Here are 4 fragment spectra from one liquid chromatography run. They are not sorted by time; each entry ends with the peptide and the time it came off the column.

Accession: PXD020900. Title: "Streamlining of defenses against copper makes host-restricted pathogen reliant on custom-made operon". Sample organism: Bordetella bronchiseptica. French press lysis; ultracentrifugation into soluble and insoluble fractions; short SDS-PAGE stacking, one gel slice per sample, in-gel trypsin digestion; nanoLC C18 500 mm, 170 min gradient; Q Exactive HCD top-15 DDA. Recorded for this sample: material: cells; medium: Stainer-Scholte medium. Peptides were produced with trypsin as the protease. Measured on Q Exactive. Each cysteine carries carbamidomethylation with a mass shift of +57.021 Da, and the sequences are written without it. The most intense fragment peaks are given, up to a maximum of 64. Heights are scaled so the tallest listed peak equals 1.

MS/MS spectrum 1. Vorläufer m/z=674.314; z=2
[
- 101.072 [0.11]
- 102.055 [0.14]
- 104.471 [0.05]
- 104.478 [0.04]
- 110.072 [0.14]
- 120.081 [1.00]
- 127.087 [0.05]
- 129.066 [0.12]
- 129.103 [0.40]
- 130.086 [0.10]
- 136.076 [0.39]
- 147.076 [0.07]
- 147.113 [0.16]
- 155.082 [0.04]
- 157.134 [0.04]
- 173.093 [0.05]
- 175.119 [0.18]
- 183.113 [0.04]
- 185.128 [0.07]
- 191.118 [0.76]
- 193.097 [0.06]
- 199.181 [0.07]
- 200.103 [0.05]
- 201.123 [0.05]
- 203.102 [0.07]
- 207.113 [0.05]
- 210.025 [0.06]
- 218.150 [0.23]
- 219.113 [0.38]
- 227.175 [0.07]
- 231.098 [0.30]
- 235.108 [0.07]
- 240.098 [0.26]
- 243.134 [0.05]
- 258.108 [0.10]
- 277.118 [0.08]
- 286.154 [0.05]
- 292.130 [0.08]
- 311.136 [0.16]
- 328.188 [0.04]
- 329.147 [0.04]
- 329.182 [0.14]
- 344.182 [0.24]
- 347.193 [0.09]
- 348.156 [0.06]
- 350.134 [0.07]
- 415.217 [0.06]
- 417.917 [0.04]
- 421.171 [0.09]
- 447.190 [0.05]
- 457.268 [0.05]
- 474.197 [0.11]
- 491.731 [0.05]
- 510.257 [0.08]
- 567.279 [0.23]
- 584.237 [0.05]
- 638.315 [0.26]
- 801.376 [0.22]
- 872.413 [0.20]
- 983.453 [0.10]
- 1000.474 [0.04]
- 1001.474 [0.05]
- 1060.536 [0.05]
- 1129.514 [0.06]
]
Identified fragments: y1 +K 147.11; y2 +A 218.15; y3 +E 347.19; y4 +Y 510.26; y5 +G 567.28; y6 +A 638.32; y7 +Y 801.38; y8 +A 872.41; y9 +Q 1000.47; y10 +E 1129.51; b2 +AF 219.11; b3 +E 348.16; y1-H2O 129.10; y1-NH3 130.09; y2-NH3 201.12; y3-H2O 329.18; y9-NH3 983.45; y9-H2O++ 491.73; a2 191.12; int AG 129.07; int QA 200.10; int AY-CO 207.11; int AY 235.11; int EQ-H2O 240.10; int EQ 258.11; int FE 277.12; int YAG 292.13; int EQA-H2O 311.14; int EQA 329.15; int GYE 350.13; int AGYE 421.17; Q immonium 101.07; E immonium 102.06; F immonium 120.08; Y immonium 136.08
Sequences that fit:
  AFEQAYAGYEAK: confident, 99%
Retention time: 103.0 min

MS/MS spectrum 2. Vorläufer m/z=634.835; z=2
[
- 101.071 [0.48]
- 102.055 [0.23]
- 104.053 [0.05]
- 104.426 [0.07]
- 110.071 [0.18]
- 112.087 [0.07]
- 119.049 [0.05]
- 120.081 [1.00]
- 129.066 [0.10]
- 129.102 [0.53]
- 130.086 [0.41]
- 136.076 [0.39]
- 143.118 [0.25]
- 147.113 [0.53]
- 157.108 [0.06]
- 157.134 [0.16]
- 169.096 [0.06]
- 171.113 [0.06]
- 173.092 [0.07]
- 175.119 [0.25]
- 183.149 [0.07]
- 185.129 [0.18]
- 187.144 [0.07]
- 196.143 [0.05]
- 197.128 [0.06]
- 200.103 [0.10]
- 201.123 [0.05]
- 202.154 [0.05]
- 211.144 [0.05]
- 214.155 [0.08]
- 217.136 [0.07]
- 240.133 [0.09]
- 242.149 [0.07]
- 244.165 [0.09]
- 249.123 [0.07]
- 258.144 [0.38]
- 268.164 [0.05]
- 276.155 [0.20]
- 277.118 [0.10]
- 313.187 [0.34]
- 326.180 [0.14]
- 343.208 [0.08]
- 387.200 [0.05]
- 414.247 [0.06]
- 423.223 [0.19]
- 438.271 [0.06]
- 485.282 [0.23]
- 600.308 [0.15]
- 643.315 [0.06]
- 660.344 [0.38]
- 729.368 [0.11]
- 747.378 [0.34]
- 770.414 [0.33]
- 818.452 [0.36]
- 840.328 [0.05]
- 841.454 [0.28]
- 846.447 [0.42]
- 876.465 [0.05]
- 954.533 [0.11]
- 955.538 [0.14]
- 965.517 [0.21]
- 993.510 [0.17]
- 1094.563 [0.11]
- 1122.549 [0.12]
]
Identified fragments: y1 +K 147.11; y2 +E 276.16; y3 +F 423.22; b6 660.34; b7 +S 747.38; b8 +V 846.45; b9 +F 993.51; b10 +E 1122.55; y1-H2O 129.10; y1-NH3 130.09; y2-H2O 258.14; b6-NH3 643.32; b7-H2O 729.37; a8 818.45; a9 965.52; a10 1094.56; E immonium 102.06; R-NH3 immonium 112.09; F immonium 120.08
Sequences that fit:
  RLGFADSVFEK: confident, 99%
Retention time: 127.1 min

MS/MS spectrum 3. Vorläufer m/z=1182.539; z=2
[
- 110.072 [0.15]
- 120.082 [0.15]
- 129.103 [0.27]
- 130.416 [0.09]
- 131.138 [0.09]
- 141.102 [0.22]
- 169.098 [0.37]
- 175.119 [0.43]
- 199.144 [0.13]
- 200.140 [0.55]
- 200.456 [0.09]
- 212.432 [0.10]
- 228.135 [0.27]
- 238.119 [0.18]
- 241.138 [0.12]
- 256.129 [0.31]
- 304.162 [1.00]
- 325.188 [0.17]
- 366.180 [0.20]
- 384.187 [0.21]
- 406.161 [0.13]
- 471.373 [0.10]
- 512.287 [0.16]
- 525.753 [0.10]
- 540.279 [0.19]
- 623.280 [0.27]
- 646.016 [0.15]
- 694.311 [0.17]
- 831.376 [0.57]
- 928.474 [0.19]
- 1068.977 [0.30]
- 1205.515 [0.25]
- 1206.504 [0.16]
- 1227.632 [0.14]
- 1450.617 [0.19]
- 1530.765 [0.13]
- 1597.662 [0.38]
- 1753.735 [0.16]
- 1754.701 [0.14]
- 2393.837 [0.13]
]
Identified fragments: y1 +R 175.12; y2 +E 304.16; y5 +GFD 623.28; y6 +A 694.31; y7 +H 831.38; y11 1205.52; y13 +NM 1450.62; y14 +F 1597.66; y20++ 1068.98; b2 +NL 228.14; b3 +P 325.19; a2 200.14; int PA-CO 141.10; int PA 169.10; int PAS-H2O 238.12; int PAS 256.13; int PASQ 384.19; int PASQGV 540.28; H immonium 110.07; F immonium 120.08
Sequences that fit:
  NLPASQGVFNMSATDHAGFDER: confident, 99%
Retention time: 160.9 min

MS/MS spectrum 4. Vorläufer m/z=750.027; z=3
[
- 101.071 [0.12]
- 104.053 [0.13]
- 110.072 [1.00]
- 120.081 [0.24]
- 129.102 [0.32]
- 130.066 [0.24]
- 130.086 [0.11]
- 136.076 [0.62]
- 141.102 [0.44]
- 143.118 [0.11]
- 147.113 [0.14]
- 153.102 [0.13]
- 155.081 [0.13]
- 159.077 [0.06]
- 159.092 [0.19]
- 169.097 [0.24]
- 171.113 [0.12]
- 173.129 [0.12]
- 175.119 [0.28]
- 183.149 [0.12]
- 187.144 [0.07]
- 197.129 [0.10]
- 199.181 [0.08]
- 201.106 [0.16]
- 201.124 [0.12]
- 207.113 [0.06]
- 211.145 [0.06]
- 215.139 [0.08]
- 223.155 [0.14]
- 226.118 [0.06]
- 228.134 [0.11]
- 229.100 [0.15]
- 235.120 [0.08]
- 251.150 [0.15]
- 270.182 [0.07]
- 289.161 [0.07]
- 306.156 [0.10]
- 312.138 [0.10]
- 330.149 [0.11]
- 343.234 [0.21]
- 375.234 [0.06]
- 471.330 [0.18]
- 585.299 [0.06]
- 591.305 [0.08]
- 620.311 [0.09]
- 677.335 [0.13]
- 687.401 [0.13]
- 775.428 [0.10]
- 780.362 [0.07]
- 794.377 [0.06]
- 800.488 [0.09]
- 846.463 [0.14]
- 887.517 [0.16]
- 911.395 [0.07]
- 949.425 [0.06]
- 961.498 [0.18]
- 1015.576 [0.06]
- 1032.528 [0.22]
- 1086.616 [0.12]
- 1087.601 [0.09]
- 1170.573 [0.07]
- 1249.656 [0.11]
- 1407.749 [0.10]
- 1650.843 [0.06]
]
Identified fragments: y1 +R 175.12; y3 +SI 375.23; y5 +SE 591.31; y7 +AL 775.43; y8 +A 846.46; y9 +D 961.50; y10 +A 1032.53; y11++ +H 585.30; b2 +AP 169.10; b3 +H 306.16; a2 141.10; M immonium 104.05; H immonium 110.07
Sequences that fit:
  APHLEVDGEMHADAALSESIR: confident, 99%
Retention time: 184.3 min